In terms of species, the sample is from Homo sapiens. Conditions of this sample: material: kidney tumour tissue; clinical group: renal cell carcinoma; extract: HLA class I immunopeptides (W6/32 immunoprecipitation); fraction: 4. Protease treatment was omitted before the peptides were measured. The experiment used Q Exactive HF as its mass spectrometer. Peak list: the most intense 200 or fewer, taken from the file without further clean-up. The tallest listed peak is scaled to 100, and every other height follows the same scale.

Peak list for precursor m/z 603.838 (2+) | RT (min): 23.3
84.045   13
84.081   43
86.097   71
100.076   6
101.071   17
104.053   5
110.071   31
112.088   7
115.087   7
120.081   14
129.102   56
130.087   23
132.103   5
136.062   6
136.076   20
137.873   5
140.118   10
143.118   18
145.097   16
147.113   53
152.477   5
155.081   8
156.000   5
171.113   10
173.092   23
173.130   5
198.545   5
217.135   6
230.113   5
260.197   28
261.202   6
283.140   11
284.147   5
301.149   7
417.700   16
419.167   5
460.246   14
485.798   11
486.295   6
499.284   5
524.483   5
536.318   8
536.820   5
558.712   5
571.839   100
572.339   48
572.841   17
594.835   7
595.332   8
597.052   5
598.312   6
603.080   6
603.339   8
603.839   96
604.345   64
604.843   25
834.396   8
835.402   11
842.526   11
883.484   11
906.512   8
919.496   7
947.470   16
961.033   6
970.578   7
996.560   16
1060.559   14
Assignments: 147.113 [y(1) +K] | 260.197 [y(2) +L] | 906.512 [y(7)] | 173.092 [b(2) +AT] | 301.149 [b(3) +Q] | 834.396 [b(7)] | 417.700 [b(7)^2+] | 947.470 [b(8) +I] | 1060.559 [b(9) +L] | 129.102 [y(1)-18] | 130.087 [y(1)-17] | 842.526 [y(7)-64] | 970.578 [y(8)-64] | 155.081 [b(2)-18] | 283.140 [b(3)-18] | 883.484 [b(8)-64] | 996.560 [b(9)-64] | 145.097 [a(2)] | 571.839 [prec-64^2+] | 594.835 [prec-18^2+] | 595.332 [prec-17^2+] | 603.839 [prec^2+] | 84.045 [immonium Q-17] | 84.081 [immonium K-17] | 86.097 [immonium L/I] | 101.071 [immonium Q] | 104.053 [immonium M] | 112.088 [immonium R-17] | 261.202 [y(2) M+1] | 572.339 [prec-64^2+ M+1] | 572.841 [prec-64^2+ M+2] | 604.345 [prec^2+ M+1] | 604.843 [prec^2+ M+2]
Top hit: ATQM(ox)VRMILK - 75%; ATQMVRM(ox)ILK - 25%
Protein: T-complex protein 1 subunit epsilon (CCT5, P48643); Taxon: Homo sapiens